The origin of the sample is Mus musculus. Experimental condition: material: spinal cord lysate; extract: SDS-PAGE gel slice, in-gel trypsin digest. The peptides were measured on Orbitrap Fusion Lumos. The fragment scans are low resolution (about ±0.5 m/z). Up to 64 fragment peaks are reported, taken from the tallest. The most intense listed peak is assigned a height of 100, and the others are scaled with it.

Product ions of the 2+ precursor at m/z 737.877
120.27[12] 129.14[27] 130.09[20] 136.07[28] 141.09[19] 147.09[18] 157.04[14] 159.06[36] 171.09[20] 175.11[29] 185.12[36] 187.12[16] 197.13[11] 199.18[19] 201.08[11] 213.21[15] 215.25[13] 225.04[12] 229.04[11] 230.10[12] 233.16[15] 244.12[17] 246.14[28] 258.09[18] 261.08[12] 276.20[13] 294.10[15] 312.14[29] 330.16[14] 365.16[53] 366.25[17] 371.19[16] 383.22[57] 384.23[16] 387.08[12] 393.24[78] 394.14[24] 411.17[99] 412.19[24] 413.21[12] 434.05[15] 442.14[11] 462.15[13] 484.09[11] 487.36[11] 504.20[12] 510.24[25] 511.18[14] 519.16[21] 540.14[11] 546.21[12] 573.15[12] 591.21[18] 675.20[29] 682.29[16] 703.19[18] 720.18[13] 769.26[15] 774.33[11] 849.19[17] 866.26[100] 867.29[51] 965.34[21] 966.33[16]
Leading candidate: (-nh3)-QLSVVVPSYNEEK
Estimated probability: 99%
Also possible: none
Mods: ammonia loss on the N-terminus | Molecular formula: C66H103N15O23 | Share of listed intensity explained: 46% | Bonds covered: 10 of 12 | Taxon: Mus musculus | Residues the ladder does not order: Q1-L2, N10-E11
Ions assigned:
* 147.09 = y1
* 276.20 = y2
* 519.16 = y4
* 682.29 = y5
* 769.26 = y6
* 866.26 = y7
* 965.34 = y8
* 225.04 = b2
* 312.14 = b3
* 411.17 = b4
* 510.24 = b5
* 258.09 = y2-H2O
* 294.10 = b3-H2O
* 393.24 = b4-H2O
* 591.21 = b6-H2O
* 197.13 = a2
* 383.22 = a4
* 136.07 = Imm-Y
* 412.19 = b4 iso1
* 867.29 = y7 iso1